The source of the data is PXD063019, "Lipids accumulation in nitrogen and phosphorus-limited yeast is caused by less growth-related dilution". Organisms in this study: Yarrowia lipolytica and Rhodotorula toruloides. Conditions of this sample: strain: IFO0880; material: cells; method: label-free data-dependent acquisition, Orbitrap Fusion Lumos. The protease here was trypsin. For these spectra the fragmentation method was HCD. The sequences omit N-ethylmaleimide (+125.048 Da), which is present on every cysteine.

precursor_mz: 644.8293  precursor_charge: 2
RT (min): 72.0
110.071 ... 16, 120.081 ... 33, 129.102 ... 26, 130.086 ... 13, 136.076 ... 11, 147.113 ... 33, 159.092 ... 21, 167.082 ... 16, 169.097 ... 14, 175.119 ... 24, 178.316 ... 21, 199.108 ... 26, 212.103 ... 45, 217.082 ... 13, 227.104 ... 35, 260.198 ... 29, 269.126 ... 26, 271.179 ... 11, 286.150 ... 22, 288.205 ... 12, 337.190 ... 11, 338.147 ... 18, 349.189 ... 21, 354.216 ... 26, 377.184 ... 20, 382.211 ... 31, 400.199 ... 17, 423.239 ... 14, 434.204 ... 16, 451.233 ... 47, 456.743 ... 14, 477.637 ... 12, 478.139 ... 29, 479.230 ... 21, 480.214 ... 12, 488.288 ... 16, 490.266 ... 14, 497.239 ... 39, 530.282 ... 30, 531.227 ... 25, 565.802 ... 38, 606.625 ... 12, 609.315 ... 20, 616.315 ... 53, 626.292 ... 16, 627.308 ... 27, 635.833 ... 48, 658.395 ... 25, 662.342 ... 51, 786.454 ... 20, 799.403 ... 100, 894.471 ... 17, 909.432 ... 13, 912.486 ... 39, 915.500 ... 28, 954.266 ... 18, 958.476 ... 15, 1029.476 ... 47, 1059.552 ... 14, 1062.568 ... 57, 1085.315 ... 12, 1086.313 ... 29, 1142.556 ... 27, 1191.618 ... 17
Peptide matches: {"ASAFLHGSEELK": 0.99}
Mods: none
Monoisotopic mass: 1287.6459 Da
Cleavages seen: 8 of 11
Observed mass: 1287.644 Da
Cleavage: one end was not made by the enzyme
Order taken from the database: G7-E10
Peaks accounted for: y7 (799.403); y6 (662.342); precursor-H2O++ (635.833); b10 (1029.476); b3-H2O (212.103); y8 (912.486); y10++ (565.802); y1 (147.113); F immonium (120.081); y9++ (530.282); y2 (260.198); b11 (1142.556); y1-H2O (129.102); a4 (349.189); b4 (377.184); y11++ (609.315); y8-H2O (894.471); y7++ (400.199); H immonium (110.071); y9 (1059.552); y8++ (456.743); b5 (490.266); int(SE) (217.082); y1-NH3 (130.086)